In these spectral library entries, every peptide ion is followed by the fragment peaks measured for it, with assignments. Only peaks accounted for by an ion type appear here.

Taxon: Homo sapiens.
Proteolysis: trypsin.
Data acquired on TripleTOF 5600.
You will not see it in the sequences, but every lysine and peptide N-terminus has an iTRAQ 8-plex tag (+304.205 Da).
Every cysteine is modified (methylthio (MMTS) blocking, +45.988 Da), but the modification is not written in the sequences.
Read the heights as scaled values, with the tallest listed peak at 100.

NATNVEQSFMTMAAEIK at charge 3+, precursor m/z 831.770
305.212 18 tag ion
366.145 7 internal SFM
419.252 24 b1
451.315 100 y1
490.288 13 b2
564.396 56 y2
591.337 11 b3
675.423 10 y3-H2O
693.442 38 y3
705.383 36 b4
764.486 42 y4
804.460 51 b5
835.520 42 y5
933.487 41 b6
966.545 17 y6
1044.507 4 b7-NH3
1067.617 10 y7
1130.583 28 b8-H2O
1148.583 14 b8
1277.621 6 b9-H2O
1295.662 6 b9
1426.672 6 b10
Confidence: near certain

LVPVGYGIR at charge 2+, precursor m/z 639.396
136.074 4 immonium Y
175.118 9 y1
305.214 9 tag ion
390.298 8 a1
418.294 40 b1
489.372 4 a2
517.361 17 b2
548.283 3 y5-NH3
565.306 4 y5
761.431 36 y7
860.496 27 y8
1277.781 100 parent
Confidence: very likely